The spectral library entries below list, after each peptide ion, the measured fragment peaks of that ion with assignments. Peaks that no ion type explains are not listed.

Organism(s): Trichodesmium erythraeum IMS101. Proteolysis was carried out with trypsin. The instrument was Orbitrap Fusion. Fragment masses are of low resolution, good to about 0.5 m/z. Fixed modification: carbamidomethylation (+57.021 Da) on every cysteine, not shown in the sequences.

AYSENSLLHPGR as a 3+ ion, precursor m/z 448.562
136.10 100.0 immonium Y
175.15 24.1 y1+
207.11 77.6 a2+
217.09 18.7 b2-H2O+
235.11 15.5 b2+
312.13 11.4 y3-NH3+
329.20 92.5 y3+
466.23 58.8 y4+
467.20 18.5 y4+ isotope
565.29 13.0 b5+
579.30 51.8 y5+
580.29 18.3 y5+ isotope
692.36 25.6 y6+
693.39 12.0 y6+ isotope
779.43 27.0 y7+
780.49 8.4 y7+ isotope
893.48 17.8 y8+
894.46 10.4 y8+ isotope
Estimated confidence: 99%

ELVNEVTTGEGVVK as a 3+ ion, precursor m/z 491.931
147.13 35.9 y1+
215.17 30.1 a2+
226.11 29.1 b2-NH3+
243.12 34.7 b2+
246.21 21.7 y2+
342.23 24.4 b3+
345.18 27.7 y3+
402.23 31.7 y4+
567.29 47.7 y11++ or b5-H2O+
585.24 27.7 b5+
588.36 94.6 y6+
589.53 29.0 y6+ isotope
689.33 80.9 y7+
690.34 28.1 y7+ isotope
790.39 100.0 y8+
791.38 50.4 y8+ isotope
Estimated confidence: 98%